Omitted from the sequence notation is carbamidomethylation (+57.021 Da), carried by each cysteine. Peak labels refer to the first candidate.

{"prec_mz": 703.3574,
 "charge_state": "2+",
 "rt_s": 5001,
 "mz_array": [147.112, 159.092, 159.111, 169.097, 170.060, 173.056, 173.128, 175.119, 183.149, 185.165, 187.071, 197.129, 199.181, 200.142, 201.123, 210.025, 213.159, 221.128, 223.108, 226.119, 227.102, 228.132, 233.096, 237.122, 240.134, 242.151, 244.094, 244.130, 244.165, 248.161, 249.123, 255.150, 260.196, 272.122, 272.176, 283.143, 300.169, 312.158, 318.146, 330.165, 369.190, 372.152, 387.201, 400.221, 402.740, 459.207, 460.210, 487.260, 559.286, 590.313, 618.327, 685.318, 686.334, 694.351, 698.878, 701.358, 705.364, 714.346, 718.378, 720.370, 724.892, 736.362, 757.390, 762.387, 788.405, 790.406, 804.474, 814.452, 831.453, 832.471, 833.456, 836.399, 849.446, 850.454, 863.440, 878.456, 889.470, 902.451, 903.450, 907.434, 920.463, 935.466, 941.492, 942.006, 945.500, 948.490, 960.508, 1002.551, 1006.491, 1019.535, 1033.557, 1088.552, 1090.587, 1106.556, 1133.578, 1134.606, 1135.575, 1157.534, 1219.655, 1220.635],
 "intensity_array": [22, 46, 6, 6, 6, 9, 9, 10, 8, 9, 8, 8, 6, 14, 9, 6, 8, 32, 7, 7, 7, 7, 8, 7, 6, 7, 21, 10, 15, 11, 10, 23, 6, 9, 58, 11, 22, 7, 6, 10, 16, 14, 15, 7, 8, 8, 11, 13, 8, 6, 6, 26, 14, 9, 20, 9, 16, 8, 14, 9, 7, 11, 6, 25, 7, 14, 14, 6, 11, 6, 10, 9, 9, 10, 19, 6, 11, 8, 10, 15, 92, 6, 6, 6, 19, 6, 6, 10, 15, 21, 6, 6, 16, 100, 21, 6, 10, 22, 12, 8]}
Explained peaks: y1 175.119, y6 705.364, y7 762.387, y8 863.440, y9 920.463, y10 1019.535, y11 1106.556, y12 1219.655, b2 300.169, b3 387.201, b7 701.358, y5-18 590.313, y9-18 902.451, y11-18 1088.552, b3-18 369.190, a2 272.176, precursor-18^2+ 694.351, int(SVG-18) 226.119, int(SVG) 244.130, immonium W 159.092
Peptide: WLSVGTGPQAFSR (prob. 90%)
Modified residues: none
Calculated monoisotopic mass: 1404.7150 Da
Mass error: -10.5 ppm
Backbone bonds with an ion: 8 of 12
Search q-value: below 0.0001
Neutral mass: 1404.700 Da
Order not fixed by the main ion series: P8-S12

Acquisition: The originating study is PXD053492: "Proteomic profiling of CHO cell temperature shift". The sample originates from Cricetulus griseus. Conditions of this sample: strain: CHO-K1 (monoclonal antibody producing); material: cells; medium: SFM-II; treatment: 37 °C (no shift). The digesting enzyme was trypsin. MS2 spectra: HCD, acquired on Orbitrap Eclipse.